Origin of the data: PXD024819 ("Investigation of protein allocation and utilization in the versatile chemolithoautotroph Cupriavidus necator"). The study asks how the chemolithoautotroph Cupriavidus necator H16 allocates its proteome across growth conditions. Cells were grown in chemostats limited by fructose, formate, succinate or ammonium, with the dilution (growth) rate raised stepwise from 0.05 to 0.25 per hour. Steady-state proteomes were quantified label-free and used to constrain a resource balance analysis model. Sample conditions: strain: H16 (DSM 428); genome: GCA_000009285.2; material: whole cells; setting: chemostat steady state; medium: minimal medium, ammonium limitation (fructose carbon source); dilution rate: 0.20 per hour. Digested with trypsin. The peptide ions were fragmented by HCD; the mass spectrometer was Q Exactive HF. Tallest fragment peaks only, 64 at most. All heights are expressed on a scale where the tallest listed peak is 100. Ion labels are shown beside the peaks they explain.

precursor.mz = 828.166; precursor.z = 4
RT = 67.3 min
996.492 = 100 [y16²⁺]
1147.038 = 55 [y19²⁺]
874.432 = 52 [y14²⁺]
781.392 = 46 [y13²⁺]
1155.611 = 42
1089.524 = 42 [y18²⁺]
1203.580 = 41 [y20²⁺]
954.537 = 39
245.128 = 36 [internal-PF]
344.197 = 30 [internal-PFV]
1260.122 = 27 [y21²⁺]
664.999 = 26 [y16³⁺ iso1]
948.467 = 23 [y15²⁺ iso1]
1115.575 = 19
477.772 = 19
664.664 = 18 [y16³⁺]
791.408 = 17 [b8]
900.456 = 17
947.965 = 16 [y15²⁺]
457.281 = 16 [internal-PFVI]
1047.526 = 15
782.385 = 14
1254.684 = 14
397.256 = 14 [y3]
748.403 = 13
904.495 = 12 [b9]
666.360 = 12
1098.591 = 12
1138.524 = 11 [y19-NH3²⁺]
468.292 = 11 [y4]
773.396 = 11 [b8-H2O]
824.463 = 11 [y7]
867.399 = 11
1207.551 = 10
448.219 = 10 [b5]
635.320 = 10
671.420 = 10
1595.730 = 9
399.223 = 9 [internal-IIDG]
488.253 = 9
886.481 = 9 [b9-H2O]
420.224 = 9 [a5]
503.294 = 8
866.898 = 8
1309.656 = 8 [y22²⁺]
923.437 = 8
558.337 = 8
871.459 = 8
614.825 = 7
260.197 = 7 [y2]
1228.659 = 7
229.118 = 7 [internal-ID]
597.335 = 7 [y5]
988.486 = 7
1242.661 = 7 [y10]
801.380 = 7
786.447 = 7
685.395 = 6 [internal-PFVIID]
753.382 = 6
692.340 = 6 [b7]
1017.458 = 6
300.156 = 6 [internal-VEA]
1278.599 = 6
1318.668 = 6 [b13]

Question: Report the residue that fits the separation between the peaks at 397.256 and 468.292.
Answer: Between the peaks lies a gap of 71.036, matching alanine (A), for which the residue mass is 71.037.

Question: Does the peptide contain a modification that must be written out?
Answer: The answer is no.

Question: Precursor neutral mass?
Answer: From (m/z − 1.00728) × 4 we get 3308.635 Da.

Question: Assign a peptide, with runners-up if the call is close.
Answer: {"GVFGSPFVIIDGEPFWGFDRFDQVEAHLK": 0.99}

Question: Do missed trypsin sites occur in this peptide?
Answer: Yes: after R20 (1 in all).

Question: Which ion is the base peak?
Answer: The identity of the m/z 996.492 peak is y16²⁺: the last 16 residues (PFWGFDRFDQVEAHLK), charge 2+.

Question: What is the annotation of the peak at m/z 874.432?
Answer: m/z 874.432 = y14²⁺; the last 14 residues (WGFDRFDQVEAHLK), charge 2+.

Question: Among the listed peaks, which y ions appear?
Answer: y2, y3, y4, y5, y7, y10, y13, y14, y15, y16, y18, y19, y20, y21 and y22.